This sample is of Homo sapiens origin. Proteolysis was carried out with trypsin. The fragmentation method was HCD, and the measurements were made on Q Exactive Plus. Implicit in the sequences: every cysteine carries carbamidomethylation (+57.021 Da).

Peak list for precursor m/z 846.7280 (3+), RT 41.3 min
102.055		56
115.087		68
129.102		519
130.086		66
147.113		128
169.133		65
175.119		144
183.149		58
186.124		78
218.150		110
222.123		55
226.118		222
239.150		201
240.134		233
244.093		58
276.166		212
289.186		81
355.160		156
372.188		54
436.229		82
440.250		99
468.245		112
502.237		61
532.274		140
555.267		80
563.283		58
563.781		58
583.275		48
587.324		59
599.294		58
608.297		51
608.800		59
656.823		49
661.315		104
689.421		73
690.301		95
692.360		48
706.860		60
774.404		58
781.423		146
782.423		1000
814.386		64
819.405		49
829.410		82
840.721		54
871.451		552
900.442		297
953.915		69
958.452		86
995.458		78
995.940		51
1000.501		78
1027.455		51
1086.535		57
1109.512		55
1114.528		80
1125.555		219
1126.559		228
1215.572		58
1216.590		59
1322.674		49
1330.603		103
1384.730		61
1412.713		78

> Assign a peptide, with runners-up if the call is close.
QKDIFAM(+15.99)DDKSENEPIENEAAK
Conf.: confident

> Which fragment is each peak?
102.055,imm. E
129.102,y1-H2O
130.086,y1-NH3
147.113,y1
218.150,y2
239.150,b2-H2O
240.134,b2-NH3
289.186,y3
355.160,b3-NH3
372.188,b3
436.229,y8^2
468.245,b4-NH3
532.274,y5
583.275,int PIENE
661.315,y6
774.404,y7
840.721,parent-H2O^3
871.451,y8
953.915,y17^2
995.458,y18-CH4SO^2
1000.501,y9
1027.455,y18^2
1114.528,y10
1330.603,y12